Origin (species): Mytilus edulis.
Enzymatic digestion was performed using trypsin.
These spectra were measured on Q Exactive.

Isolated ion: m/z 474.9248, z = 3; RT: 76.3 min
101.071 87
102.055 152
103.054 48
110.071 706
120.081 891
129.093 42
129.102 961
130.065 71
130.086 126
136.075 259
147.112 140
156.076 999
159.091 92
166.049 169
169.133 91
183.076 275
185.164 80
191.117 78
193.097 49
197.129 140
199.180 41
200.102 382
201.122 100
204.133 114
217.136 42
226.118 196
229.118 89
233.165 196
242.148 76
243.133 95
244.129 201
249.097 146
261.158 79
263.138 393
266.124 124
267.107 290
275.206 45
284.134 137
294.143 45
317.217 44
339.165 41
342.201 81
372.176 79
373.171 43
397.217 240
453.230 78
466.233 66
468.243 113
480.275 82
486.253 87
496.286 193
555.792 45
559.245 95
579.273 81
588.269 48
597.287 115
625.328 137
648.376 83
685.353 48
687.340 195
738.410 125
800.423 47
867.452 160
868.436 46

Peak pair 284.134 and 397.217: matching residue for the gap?
They sit 113.083 apart, and that matches leucine or isoleucine (L/I) (residue mass 113.084).

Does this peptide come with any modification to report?
No modification to report.

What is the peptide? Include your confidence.
AQIDKELEVLQH
Match confidence: near certain, 99%

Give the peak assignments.
imm. Q at 101.071, imm. E at 102.055, imm. H at 110.071, y1 at 156.076, b2-NH3 at 183.076, b2 at 200.102, y2-H2O at 266.124, y2-NH3 at 267.107, y2 at 284.134, internal LEV at 342.201, internal ELE at 372.176, internal DKE at 373.171, y3 at 397.217, internal IDKE at 486.253, y4 at 496.286, y9^2 at 555.792, y5 at 625.328, b6 at 685.353, y6 at 738.410, y7 at 867.452

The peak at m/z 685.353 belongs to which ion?
The peak at m/z 685.353 comes from b6, that is, the first 6 residues (AQIDKE), charge 1+.